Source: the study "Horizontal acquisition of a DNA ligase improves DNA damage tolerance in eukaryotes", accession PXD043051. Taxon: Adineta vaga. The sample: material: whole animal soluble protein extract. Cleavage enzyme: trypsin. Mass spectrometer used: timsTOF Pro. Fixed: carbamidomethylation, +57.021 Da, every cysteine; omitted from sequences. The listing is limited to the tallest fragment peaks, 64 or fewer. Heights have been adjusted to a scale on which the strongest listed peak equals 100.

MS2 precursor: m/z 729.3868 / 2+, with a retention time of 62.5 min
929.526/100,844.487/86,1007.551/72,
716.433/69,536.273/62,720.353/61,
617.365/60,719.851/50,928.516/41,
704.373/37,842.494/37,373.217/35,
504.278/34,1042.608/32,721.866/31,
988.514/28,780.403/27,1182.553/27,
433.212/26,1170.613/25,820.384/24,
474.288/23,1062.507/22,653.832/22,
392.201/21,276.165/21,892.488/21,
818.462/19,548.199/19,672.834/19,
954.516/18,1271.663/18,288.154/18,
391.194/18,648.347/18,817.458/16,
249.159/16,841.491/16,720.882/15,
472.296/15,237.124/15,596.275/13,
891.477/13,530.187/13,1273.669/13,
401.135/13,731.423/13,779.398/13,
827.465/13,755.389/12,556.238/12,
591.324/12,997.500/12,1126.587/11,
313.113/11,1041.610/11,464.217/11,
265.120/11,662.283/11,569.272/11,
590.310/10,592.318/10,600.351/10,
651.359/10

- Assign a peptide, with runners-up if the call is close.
  * SVTYYQVLIDTR: very strong

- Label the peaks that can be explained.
  844.487 = y_7, 1007.551 = y_8, 716.433 = y_6, 617.365 = y_5, 504.278 = y_4, 433.212 = b_4-H2O, 1170.613 = y_9, 276.165 = y_2, 1271.663 = y_10, 288.154 = b_3, 391.194 = y_3, 596.275 = b_5-H2O, 827.465 = y_7-NH3, 556.238 = int TYYQ
Probable co-eluting peptide: LTSLLSLQQVPTR [z=2] - 373.217 = y_3, 841.491 = y_7, 928.516 = y_8, 1041.610 = y_9